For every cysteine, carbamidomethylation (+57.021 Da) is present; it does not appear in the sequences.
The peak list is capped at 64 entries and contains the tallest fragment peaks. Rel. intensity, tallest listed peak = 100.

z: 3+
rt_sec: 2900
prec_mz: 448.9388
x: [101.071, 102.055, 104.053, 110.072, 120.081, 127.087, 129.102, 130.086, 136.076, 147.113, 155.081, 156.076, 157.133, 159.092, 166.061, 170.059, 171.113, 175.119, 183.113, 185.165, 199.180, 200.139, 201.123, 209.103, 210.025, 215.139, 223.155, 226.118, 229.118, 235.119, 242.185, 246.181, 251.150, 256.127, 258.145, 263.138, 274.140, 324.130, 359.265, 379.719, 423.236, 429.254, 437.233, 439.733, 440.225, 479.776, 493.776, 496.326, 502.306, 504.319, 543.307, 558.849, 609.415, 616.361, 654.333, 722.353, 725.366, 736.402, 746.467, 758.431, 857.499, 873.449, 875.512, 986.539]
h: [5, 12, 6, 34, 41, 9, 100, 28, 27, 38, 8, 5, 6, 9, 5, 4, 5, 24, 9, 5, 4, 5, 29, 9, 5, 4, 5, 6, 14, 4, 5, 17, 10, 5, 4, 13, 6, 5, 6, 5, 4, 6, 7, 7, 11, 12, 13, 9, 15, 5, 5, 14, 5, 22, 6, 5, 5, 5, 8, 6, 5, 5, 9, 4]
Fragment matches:
- y(1)-18, 129.102
- y(1), 147.113
- imm H, 110.072
- a(2), 201.123
- y(1)-17, 130.086
- y(10)^2, 616.361
- y(2), 246.181
- y(8)^2, 502.306
- b(2), 229.118
- y(9)^2, 558.849
- b(8)^2, 493.776
- imm E, 102.055
- y(7), 875.512
- y(4), 496.326
- y(6), 746.467
- y(7)-18^2, 429.254
- y(3), 359.265
- y(5), 609.415
- b(6), 736.402
- y(7)-18, 857.499
- b(8), 986.539
Proposed sequence: IDIKEHLHIVK
Est. probability: 99%
Modified residues: none | Molecular formula: C62H105N17O16 | Error: +1.5 ppm | Matched intensity: 54% | Bonds covered: 10 of 10 | Source protein: Protein ERGIC-53 (LMAN1, P49257) | Position in protein: 437-447 | Organism: Homo sapiens | Precursor neutral mass: 1343.795 Da | Residues the ladder does not order: none

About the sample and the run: The sample is from Homo sapiens. Precursors were fragmented using HCD.